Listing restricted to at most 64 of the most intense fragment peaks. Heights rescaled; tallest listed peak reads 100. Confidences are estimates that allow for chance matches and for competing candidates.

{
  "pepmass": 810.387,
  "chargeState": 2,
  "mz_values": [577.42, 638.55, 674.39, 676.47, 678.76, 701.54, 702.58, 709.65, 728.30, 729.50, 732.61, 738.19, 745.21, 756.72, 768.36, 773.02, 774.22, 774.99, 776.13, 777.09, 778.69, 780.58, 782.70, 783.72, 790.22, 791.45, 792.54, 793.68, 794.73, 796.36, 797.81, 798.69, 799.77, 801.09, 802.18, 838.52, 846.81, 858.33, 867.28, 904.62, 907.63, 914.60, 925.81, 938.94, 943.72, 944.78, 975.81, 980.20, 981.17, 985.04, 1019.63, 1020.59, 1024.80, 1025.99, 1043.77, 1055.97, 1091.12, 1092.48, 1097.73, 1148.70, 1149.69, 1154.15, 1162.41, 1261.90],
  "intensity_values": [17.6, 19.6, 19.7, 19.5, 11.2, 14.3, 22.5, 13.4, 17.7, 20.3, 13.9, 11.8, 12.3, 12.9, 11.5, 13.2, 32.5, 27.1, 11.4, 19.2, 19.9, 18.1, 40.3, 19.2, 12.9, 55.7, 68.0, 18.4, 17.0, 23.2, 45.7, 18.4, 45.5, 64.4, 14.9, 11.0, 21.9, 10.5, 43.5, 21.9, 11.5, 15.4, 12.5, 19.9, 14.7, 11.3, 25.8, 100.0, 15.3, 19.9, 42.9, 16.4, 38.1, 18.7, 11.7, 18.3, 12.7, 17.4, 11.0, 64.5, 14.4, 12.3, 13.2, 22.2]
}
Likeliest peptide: LSSALEDLDVEGDEK
How sure: 0.99
PTMs: none
Chemical formula: C67H110N16O30
Matched intensity: 22%
Backbone bonds with an ion: 6 of 14
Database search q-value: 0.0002
Precursor neutral mass: 1618.759 Da
Order not shown by the fragments: L1-L5, E11-K15
Peaks accounted for:
y5+	577.42
y6+	676.47
y7+	791.45
prec-H2O++	801.09
y8+	904.62
y9+	1019.63
y9+ M+1	1020.59
b10+	1043.77
y10+	1148.70
y10+ M+1	1149.69

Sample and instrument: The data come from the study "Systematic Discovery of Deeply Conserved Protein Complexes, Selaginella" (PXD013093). Material from Selaginella moellendorffii was analysed. The sample: run type: fraction series; material: green tissue; extract: native protein extract, size exclusion chromatography; fraction: SEC fraction 04. Protein cleavage by trypsin. Instrument used: Orbitrap Fusion Lumos. Low-resolution MS/MS; allow 0.5 m/z on fragment masses.